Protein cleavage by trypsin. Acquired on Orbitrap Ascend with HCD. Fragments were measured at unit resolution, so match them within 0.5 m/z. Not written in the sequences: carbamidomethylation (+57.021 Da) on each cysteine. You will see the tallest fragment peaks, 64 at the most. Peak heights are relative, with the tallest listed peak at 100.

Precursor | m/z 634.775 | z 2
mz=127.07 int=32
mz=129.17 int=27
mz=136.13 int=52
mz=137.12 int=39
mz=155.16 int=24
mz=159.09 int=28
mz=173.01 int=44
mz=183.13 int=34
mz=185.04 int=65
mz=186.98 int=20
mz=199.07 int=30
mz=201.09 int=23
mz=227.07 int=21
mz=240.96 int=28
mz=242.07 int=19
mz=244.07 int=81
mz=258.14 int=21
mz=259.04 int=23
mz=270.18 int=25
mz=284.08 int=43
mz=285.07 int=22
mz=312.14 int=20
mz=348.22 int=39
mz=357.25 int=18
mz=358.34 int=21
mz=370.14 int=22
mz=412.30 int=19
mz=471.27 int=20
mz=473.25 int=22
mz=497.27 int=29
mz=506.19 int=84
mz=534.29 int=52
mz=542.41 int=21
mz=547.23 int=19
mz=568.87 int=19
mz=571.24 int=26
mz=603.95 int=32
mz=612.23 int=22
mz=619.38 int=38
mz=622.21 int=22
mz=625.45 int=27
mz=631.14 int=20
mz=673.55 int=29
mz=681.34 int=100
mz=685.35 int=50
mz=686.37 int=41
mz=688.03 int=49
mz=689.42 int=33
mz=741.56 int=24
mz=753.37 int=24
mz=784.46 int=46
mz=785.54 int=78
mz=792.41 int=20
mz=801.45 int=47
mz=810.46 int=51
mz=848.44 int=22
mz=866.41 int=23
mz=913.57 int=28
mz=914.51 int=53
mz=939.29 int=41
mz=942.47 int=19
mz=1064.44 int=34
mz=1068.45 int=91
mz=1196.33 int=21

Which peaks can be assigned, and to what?
185.04 -> y1; 348.22 -> y2; 534.29 -> y3; 681.34 -> y4; 810.46 -> y5; 939.29 -> y6; 1068.45 -> y7; 201.09 -> b2; 792.41 -> y5-H2O; 183.13 -> b2-H2O; 312.14 -> b3-H2O; 173.01 -> a2; 136.13 -> imm Y; 159.09 -> imm W

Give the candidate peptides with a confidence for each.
{"EAEEEFWYR[Label:13C(6)15N(4)]": "high, 99%"}

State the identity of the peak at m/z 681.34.
m/z: 681.34 | Ion: y4 | Description: the last 4 residues (FWYR), charge 1+